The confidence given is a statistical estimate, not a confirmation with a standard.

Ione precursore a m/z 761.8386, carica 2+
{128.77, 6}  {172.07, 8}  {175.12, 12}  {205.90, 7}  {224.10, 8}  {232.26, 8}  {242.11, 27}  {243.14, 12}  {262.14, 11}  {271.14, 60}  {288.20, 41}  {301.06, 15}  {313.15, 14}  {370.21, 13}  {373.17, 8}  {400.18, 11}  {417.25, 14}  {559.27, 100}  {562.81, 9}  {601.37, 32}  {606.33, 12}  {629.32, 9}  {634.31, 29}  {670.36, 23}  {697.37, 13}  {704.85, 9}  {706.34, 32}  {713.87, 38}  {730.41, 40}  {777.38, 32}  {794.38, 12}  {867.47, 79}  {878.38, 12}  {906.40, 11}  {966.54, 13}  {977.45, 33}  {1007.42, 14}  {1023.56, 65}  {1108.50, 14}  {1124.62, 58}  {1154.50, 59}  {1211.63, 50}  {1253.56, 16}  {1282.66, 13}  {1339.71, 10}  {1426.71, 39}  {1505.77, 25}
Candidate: ADVEMAEAFPAEDK 0.99
PTMs: none
Molecular formula: C65H99N15O25S
Calculated mass: 1521.6657 Da
Share of listed intensity explained: 20%
Bonds covered: 6 of 13
Protein match: Uncharacterized protein LOC113501910 isoform X1 (LOC113501910, A0A7E5WED3)
Residues: 174-187
Taxon: Trichoplusia ni
Order taken from the database: A1-E4, A6-E7, P10-E12, D13-K14
Identified fragments:
y(2) 262.14
y(3)-H2O 373.17
y(5) 559.27
y(6) 706.34
y(7) 777.38
y(9) 977.45
y(10) 1108.50

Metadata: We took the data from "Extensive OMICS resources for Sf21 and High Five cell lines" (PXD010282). The study's record names Spodoptera frugiperda and Trichoplusia ni. Sample details: strain: High Five; material: cells; extract: tryptic peptides, high pH reversed-phase prefractionated; method: MaxQuant Andromeda peak list, HCD FTMS. Digestion: trypsin. Fragments with a clear isotope pattern were recalculated as singly charged ions.